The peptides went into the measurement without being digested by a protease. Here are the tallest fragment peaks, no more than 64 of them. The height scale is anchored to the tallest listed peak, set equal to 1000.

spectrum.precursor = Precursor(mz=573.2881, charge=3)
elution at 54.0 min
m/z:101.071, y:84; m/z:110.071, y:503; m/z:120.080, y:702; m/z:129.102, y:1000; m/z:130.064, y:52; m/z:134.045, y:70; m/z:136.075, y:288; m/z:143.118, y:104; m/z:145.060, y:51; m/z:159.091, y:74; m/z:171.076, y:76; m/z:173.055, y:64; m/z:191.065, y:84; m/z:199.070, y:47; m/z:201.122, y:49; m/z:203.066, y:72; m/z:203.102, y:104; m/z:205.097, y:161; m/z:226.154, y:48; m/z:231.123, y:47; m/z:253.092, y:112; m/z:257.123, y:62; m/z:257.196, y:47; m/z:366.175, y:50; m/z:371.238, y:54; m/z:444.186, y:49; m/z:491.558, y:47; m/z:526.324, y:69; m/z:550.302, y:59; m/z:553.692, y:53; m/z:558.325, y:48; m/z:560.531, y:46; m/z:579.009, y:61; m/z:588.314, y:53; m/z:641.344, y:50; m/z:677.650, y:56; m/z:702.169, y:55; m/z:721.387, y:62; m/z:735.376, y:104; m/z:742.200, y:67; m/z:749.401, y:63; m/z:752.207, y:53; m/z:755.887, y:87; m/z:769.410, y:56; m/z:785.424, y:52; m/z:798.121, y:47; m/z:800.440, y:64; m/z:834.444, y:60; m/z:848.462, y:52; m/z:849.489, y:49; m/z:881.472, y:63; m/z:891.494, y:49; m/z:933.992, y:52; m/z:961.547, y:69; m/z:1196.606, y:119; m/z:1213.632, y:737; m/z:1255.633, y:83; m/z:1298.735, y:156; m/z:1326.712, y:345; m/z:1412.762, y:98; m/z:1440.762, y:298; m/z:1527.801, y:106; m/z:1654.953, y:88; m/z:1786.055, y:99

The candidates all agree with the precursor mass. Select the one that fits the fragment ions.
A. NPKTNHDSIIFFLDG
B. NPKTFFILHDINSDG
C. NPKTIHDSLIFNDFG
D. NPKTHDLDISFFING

Answer B: NPKTFFILHDINSDG. Matched b and y ions per candidate: 2 for A, 9 for B, 0 for C and 0 for D.

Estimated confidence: confident
Annotation: 191.065 is y(2) +DG, 588.314 is b(5), 735.376 is b(6) +F, 848.462 is b(7) +I, 961.547 is b(8) +L, 1213.632 is b(10) +HD, 1326.712 is b(11) +I, 1440.762 is b(12) +N, 1527.801 is b(13) +S, 173.055 is y(2)-18, 1196.606 is b(10)-17, 755.887 is b(13)-17^2, 1412.762 is a(12), 203.066 is int SD, 226.154 is int PK, 253.092 is int HD, 366.175 is int LHD, 110.071 is Imm-H, 120.080 is Imm-F